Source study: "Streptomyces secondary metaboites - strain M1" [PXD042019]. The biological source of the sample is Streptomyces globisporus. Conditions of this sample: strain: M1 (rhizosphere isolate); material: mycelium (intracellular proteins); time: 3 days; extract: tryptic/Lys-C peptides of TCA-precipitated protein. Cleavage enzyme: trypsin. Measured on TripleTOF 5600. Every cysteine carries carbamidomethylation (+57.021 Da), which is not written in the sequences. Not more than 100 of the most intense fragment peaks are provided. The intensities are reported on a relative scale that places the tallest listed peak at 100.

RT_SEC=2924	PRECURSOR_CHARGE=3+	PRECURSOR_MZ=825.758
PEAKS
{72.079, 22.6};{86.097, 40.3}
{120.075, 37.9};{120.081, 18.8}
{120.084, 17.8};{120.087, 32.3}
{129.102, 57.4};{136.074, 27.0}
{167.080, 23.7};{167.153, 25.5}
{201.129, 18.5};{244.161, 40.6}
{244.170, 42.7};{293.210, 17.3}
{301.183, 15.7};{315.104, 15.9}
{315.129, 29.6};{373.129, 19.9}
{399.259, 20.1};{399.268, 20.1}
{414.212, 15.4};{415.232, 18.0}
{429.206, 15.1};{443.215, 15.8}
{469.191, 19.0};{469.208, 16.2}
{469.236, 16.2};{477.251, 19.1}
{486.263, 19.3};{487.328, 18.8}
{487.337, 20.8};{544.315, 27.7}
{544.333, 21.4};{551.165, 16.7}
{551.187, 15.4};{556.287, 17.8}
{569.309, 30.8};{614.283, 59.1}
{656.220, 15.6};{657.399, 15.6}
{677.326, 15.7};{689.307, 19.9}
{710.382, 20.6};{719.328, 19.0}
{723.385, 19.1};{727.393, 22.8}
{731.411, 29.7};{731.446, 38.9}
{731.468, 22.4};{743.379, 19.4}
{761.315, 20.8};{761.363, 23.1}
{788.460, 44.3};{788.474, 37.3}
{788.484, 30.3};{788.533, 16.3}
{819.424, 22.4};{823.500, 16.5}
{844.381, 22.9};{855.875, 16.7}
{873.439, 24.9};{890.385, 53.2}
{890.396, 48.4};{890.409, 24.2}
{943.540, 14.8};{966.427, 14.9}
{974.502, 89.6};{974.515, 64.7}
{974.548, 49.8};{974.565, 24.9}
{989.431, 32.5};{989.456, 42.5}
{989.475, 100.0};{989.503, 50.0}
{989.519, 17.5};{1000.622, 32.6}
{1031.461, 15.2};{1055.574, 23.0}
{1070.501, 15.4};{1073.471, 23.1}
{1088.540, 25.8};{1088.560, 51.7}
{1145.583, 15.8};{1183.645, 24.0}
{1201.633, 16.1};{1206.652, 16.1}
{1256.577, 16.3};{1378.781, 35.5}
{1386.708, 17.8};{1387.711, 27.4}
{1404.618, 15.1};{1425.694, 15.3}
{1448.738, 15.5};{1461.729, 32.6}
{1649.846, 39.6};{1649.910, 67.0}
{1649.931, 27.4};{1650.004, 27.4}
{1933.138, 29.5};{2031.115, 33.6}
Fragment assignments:
| m/z | ion |
|---|---|
| 487.328 | y5 |
| 244.170 | y5^2 |
| 731.446 | y7 +PF |
| 788.460 | y8 +G |
| 974.515 | y10 +DA |
| 1387.711 | y14 |
| 429.206 | b5 |
| 614.283 | b7 +NA |
| 761.363 | b8 +F |
| 890.396 | b9 +E |
| 989.475 | b10 +V |
| 1088.540 | b11 +V |
| 129.102 | y1-H2O |
| 1055.574 | y11-H2O |
| 1183.645 | y12-H2O |
| 1256.577 | b13-H2O |
| 315.129 | internal-GEQ |
| 415.232 | internal-PFGI |
| 72.079 | Imm-V |
| 86.097 | Imm-L/I |
| 120.081 | Imm-F |
Leading candidate: KADGGNAFEVVGEQVDAGPFGIAVK - probable, 90%
Modified residues: none
Formula: C110H171N29O36
Monoisotopic mass: 2474.2442 Da
Matched intensity: 28%